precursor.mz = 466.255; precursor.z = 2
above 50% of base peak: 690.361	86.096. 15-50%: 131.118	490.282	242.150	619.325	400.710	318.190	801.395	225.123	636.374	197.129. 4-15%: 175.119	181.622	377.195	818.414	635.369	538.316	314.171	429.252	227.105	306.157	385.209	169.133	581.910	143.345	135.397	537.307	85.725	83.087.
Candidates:
  LQAEIAMR - 99%
Matched intensity: 70%
Bond coverage: 7 of 7
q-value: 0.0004
Observed mass: 930.495 Da
Identified fragments:
* 86.096 = L/I immonium
* 175.119 = y1
* 225.123 = b2-NH3
* 242.150 = b2
* 306.157 = y2
* 314.171 = AEI internal
* 377.195 = y3
* 385.209 = AEIA internal
* 400.710 = y7-H2O²⁺
* 490.282 = y4
* 537.307 = b5-H2O
* 619.325 = y5
* 690.361 = y6
* 801.395 = y7-NH3
* 818.414 = y7

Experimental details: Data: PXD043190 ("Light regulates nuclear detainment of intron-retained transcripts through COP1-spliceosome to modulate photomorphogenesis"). This one is from Arabidopsis thaliana. Sample conditions: genotype: DCS2 overexpression (YFP tag); treatment: immunoprecipitation bait DCS2 (YFP tag). Protein cleavage by trypsin. Setup: Orbitrap Fusion, HCD.